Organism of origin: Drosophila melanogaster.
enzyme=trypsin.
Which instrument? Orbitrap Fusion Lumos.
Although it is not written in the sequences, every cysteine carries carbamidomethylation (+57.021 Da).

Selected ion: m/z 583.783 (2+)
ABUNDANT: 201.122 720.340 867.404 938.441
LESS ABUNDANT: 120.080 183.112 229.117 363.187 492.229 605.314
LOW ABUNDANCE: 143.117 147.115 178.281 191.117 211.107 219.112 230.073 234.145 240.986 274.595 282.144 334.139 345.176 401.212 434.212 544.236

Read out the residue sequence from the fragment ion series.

At charge 2+, a precursor m/z of 583.783 gives a neutral mass of 1165.551 Da.

y ladder (C-terminus first), start = water + proton (19.018):
y1 147.115: +128.097 = K
y2 234.145: +87.030 = S
y3 363.187: +129.042 = E
y4 492.229: +129.042 = E
y5 605.314: +113.085 = L/I
y6 720.340: +115.026 = D
y7 867.404: +147.064 = F
y8 938.441: +71.037 = A
MH+ minus the last y ion: 228.12 = tentatively D + L/I, or E + V, order unknown

Combined: [228.12 Da]AFDLEESK. These steps give only the mass of each gap. Any L could be I.

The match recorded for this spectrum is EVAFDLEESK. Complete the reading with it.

228.12 = EV (calculated 228.111)
Calculated mass 1165.550 Da; observed 1165.551 Da.

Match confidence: 99%
Annotated peaks: 120.080 is F immonium | 147.115 is y1 | 191.117 is AF-CO internal | 201.122 is a2 | 211.107 is b2-H2O | 219.112 is AF internal | 229.117 is b2 | 234.145 is y2 | 282.144 is b3-H2O | 334.139 is AFD internal | 345.176 is y3-H2O | 363.187 is y3 | 434.212 is y7^2 | 492.229 is y4 | 544.236 is b5-H2O | 605.314 is y5 | 720.340 is y6 | 867.404 is y7 | 938.441 is y8